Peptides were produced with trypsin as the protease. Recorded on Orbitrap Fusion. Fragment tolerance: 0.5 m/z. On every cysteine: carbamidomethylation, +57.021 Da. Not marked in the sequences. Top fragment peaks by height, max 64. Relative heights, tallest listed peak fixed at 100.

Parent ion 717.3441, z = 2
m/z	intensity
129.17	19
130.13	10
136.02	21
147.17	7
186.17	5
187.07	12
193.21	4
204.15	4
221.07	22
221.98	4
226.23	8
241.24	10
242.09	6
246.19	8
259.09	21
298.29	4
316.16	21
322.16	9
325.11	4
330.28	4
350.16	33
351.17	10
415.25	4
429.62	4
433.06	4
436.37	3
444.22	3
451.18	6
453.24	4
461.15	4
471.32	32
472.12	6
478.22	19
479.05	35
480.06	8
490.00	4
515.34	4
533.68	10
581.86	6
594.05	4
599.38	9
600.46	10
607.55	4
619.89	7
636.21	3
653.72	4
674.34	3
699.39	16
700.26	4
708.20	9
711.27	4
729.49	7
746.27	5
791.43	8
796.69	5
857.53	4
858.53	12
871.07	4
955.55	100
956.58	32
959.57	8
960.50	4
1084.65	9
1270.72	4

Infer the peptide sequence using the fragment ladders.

The precursor ion (m/z 717.3441, charge 2+) has a neutral mass of 1432.674 Da.

y fragments, read from the C-terminus, starting with one water and one proton (19.018):
y1 147.17: +128.15 = K/Q
y2 246.19: +99.02 = V
y4 471.32: +225.13 = tentatively K/Q + P, order unknown
y5 600.46: +129.14 = E
y6 729.49: +129.03 = E
y7 858.53: +129.04 = E
y8 955.55: +97.02 = P
y9 1084.65: +129.10 = E
Beyond the last y ion, up to the whole peptide (MH+): 349.03 = tentatively W + Y, order unknown

From the N-terminus, the b series, with one proton (1.007) as its origin:
b2 221.07: +220.06 = tentatively G + Y, order unknown
b3 350.16: +129.09 = E
b4 479.05: +128.89 = E

Together the steps give (220.06 Da)EEPEEE(225.13 Da)V(K/Q), with each open stretch written as its mass.

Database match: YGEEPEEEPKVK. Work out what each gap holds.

YG weighs 220.085, for the gap of 220.06.
PK weighs 225.148, for the gap of 225.13.
Total: 1432.672 Da calculated, 1432.674 Da from the precursor.

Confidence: almost certain
Fragment assignments:
| m/z | ion |
|---|---|
| 129.17 | y1-18 |
| 147.17 | y1 |
| 193.21 | a2 |
| 221.07 | b2 |
| 246.19 | y2 |
| 322.16 | a3 |
| 350.16 | b3 |
| 351.17 | b3 13C |
| 451.18 | a4 |
| 461.15 | b4-18 |
| 471.32 | y4 |
| 472.12 | y4 13C |
| 478.22 | y8^2 |
| 479.05 | b4 |
| 480.06 | b4 13C |
| 600.46 | y5 |
| 607.55 | y10^2 |
| 708.20 | parent-18^2 |
| 729.49 | y6 |
| 858.53 | y7 |
| 955.55 | y8 |
| 956.58 | y8 13C |
| 1084.65 | y9 |